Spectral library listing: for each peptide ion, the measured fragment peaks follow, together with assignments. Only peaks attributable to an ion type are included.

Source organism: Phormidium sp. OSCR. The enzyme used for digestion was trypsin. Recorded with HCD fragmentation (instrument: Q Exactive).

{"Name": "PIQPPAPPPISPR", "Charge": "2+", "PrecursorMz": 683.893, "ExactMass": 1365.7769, "peakList": [[1028.584,100,"y10"],[514.796,80,"y10^2+"],[339.201,56,"b3"],[763.442,44,"y7"],[183.148,42,"a2"],[211.143,37,"b2"],[931.530,36,"y9"],[382.225,36,"y7^2+"],[101.071,19,"imm Q"],[266.149,12,"int. PPA"],[569.818,11,"y11-H2O^2+"],[666.391,9,"y6"],[436.254,6,"b4"],[834.473,5,"y8"],[569.334,5,"y5"],[466.269,5,"y9^2+"],[321.190,5,"b3-H2O"],[1139.607,5,"y11-NH3"],[169.096,5,"int. PA"],[195.112,5,"int. PP"],[604.346,5,"b6"],[201.122,4,"int. IS"],[141.102,2,"int. PA-CO"],[173.128,2,"int. IS-CO"],[242.149,2,"int. IQ"],[175.118,2,"y1"],[1011.560,2,"y10-NH3"],[359.201,2,"y3"],[311.206,2,"a3"],[272.170,2,"y2"],[333.699,2,"y6^2+"],[167.116,1,"int. PP-CO"]]}
Est. probability: 0.99

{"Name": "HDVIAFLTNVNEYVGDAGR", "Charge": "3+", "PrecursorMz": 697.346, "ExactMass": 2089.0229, "peakList": [[120.081,100,"imm F"],[175.119,49,"y1"],[136.076,35,"imm Y"],[303.178,28,"y3"],[980.440,27,"y9"],[683.352,27,"b6"],[475.226,25,"y5"],[574.294,22,"y6"],[737.354,20,"y7"],[1061.498,19,"y10-H2O"],[536.285,16,"b5"],[332.197,16,"int. IAF"],[102.055,15,"imm E"],[110.072,15,"imm H"],[1062.486,13,"y10-NH3"],[866.398,12,"y8"],[796.435,11,"b7"]]}
Est. probability: 0.99